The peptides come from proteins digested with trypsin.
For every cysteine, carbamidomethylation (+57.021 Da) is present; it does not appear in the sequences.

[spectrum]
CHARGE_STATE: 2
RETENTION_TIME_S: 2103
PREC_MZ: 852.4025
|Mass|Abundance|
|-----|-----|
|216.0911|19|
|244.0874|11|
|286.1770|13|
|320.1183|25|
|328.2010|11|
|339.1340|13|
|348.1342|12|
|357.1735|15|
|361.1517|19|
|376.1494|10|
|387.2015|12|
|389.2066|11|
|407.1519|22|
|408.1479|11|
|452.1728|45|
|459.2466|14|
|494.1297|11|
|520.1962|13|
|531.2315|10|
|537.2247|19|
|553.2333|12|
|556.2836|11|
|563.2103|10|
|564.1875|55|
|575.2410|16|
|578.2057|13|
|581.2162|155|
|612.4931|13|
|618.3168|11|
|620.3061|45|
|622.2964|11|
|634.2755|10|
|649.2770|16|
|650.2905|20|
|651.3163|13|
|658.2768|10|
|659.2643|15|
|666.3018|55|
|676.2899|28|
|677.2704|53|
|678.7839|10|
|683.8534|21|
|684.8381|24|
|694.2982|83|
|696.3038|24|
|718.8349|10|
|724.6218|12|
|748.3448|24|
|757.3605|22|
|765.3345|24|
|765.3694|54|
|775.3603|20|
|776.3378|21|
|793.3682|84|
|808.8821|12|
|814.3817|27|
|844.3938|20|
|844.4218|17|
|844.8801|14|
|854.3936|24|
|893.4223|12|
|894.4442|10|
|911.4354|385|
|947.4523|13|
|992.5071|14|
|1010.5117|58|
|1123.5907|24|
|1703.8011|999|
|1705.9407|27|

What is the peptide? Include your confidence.
SSYNEIVPGHMNLDK
Confidence: 0.99
Other candidates: none

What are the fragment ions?
1703.8011 (parent) | 911.4354 (y8) | 581.2162 (b5) | 793.3682 (b7) | 694.2982 (b6) | 1010.5117 (y9) | 666.3018 (a6) | 564.1875 (b5-NH3) | 765.3694 (y13^2+) | 677.2704 (b6-NH3) | 452.1728 (b4) | 620.3061 (y5) | 676.2899 (b6-H2O) | 814.3817 (y7) | 320.1183 (b3-H2O) | 1123.5907 (y10) | 407.1519 (int(YNE)) | 757.3605 (y6) | 683.8534 (y12^2+) | 776.3378 (b7-NH3) | 775.3603 (b7-H2O) | 537.2247 (int(PGHMN)) | 357.1735 (int(NEI)) | 992.5071 (y9-H2O) | 947.4523 (b9) | 893.4223 (y8-H2O) | 808.8821 (y14^2+) | 618.3168 (y11-NH3^2+) | 563.2103 (b5-H2O)

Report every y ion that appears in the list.
y5, y6, y7, y8, y9, y10, y12, y13 and y14.

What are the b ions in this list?
b4, b5, b6, b7 and b9.

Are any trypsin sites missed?
Zero missed sites.